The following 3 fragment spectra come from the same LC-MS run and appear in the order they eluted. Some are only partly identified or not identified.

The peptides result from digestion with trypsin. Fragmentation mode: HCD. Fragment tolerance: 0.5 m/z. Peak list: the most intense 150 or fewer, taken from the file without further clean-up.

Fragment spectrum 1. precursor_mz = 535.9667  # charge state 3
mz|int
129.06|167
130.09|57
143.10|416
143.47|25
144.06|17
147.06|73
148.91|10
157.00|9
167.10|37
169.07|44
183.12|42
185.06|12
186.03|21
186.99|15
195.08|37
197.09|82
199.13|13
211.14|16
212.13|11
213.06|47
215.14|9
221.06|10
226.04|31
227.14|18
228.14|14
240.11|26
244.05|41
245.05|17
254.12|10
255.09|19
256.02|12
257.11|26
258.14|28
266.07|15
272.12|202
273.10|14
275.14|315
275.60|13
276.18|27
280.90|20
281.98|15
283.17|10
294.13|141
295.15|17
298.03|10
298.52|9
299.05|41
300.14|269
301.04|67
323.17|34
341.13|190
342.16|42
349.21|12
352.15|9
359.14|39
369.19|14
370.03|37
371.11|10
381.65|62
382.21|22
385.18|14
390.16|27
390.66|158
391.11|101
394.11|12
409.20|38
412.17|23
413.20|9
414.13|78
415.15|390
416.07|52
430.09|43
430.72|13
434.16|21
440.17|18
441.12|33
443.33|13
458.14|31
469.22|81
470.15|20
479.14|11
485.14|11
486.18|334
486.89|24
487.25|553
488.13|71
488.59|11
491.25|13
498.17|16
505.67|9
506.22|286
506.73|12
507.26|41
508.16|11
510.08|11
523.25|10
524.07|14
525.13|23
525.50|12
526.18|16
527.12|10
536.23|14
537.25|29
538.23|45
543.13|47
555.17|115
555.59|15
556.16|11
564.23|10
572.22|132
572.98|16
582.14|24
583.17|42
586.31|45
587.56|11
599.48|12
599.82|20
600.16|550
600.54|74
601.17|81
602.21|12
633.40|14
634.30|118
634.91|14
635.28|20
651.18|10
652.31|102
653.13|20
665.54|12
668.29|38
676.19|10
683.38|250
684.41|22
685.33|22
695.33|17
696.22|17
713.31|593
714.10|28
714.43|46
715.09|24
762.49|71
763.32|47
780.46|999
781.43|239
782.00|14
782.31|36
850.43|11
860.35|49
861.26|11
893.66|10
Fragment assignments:
780.46 → y7+
713.31 → b6+
487.25 → y4+
600.16 → b5+
143.10 → a1+
415.15 → b3+
486.18 → b4+
275.14 → y2+
300.14 → b2+
683.38 → y6+
781.43 → y7+ iso1
272.12 → a2+
129.06 → y1-H2O+
390.66 → y7++
294.13 → y5++
572.22 → a5+
469.22 → y4-H2O+
147.06 → y1+
488.13 → y4+ iso1
416.07 → b3+ iso1
586.31 → y5+
583.17 → b5-NH3+
258.14 → y2-NH3+
390.16 → y3+
684.41 → y6+ iso1
470.15 → y4-H2O+ iso1
Top candidate: (cam)-IEDANLIPPVPDKK, long shot, 35%; alternatively (cam)-LEDANLIPPVPDKK, long shot, 35%; alternatively none of these, long shot, 30%
Mass alone cannot separate the I and L versions.
Neutral mass: 1604.878 Da

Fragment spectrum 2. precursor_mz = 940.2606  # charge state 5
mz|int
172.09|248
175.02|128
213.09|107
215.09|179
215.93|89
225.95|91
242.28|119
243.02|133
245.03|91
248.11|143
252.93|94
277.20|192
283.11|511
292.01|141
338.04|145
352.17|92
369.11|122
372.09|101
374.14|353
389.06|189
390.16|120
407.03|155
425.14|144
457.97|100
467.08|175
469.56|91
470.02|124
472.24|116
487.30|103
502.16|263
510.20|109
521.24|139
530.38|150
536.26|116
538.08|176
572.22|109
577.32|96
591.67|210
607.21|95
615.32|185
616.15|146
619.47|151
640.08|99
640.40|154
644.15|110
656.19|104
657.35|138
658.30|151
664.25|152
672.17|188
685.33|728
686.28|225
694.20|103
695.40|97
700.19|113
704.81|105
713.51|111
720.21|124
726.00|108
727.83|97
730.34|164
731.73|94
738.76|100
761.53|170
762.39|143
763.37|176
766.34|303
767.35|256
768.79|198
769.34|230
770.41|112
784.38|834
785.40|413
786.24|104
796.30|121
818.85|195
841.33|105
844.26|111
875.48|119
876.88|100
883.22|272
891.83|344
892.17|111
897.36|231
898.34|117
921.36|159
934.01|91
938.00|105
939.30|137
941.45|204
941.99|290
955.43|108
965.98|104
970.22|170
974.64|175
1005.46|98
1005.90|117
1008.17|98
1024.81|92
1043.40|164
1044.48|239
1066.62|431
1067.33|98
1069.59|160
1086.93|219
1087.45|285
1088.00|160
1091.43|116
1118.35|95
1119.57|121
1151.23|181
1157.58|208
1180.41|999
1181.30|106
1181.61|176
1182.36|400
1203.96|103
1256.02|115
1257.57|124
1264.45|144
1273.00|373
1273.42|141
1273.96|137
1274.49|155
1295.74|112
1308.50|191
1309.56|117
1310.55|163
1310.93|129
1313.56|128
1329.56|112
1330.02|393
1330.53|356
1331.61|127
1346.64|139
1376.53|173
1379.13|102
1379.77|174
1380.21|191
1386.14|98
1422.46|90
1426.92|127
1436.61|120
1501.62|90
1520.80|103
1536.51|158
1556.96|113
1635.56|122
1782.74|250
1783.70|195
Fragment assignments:
784.38 → y13++
1330.02 → y11+
374.14 → b3+
215.09 → a2+
338.04 → y2+
243.02 → b2+
175.02 → y1+
720.21 → y5+
Top candidate: ELMEN(deam)GPVQALMEVHEDFFLYQSGIYSHTPVSLGRPERYR with an M+1 precursor, toss-up, 50%; alternatively ELMENGPVQALMEVHEDFFLYQSGIYSHTPVSLGRPERYR with an M+2 precursor, long shot, 5%; alternatively none of these, toss-up, 45%
The extra dalton could be deamidation or an isotope peak.
Neutral mass: 4696.267 Da (M+1 peak)

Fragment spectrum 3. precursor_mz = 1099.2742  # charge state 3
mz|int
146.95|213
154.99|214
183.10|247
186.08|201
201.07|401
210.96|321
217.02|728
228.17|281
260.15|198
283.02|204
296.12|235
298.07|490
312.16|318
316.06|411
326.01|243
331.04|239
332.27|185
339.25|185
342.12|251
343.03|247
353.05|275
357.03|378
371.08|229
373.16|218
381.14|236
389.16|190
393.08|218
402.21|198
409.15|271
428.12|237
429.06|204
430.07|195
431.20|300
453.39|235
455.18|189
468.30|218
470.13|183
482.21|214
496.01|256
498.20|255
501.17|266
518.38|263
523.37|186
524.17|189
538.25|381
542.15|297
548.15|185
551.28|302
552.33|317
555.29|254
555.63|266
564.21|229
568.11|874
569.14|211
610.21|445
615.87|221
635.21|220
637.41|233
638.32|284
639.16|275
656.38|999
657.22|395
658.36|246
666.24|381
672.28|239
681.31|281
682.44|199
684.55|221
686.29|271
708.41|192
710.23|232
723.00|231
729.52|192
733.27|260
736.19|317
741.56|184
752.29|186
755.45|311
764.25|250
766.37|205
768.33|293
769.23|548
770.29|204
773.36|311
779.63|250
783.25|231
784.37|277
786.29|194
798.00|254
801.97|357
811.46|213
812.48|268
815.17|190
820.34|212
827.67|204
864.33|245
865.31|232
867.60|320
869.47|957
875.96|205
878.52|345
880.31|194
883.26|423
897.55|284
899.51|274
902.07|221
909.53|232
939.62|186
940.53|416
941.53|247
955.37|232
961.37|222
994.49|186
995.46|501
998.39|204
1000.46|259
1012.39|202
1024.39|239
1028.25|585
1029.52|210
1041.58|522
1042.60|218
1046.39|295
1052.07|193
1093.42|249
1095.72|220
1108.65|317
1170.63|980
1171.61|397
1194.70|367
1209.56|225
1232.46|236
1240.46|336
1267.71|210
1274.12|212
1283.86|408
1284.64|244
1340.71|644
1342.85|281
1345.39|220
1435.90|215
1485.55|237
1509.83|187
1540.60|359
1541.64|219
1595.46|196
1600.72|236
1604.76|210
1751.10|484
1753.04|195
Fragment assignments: no assignments
Top candidate: none found
Neutral mass: 3294.801 Da